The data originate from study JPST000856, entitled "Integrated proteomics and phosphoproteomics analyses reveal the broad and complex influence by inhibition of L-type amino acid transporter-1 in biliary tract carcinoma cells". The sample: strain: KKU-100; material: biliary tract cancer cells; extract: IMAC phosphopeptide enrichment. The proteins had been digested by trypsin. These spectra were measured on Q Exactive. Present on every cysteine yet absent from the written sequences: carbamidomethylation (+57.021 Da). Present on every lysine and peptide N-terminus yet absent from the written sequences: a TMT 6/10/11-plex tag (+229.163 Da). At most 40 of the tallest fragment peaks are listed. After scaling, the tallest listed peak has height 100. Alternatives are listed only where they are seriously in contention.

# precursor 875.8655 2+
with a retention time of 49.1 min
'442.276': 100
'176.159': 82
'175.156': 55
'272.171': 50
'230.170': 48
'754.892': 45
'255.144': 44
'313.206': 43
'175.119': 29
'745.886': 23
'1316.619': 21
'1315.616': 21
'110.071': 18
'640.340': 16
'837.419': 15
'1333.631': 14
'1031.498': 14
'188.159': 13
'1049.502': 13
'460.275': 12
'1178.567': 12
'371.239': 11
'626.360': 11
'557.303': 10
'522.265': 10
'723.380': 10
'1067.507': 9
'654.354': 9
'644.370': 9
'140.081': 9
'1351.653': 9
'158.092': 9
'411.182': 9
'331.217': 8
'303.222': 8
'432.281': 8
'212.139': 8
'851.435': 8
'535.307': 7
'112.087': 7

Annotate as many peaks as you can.
442.276: y4; 272.171: y2; 230.170: whole tag; 255.144: y2-NH3; 175.119: y1; 110.071: immonium H; 640.340: y6-CH4SO; 460.275: b2-H3PO4; 371.239: y3; 557.303: y5; 654.354: b4-H3PO4; 158.092: y1-NH3; 411.182: b1; 112.087: immonium R-NH3

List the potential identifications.
T(+79.97)FGHNT(+79.97)M(+15.99)DAVPR
Match confidence: 0.99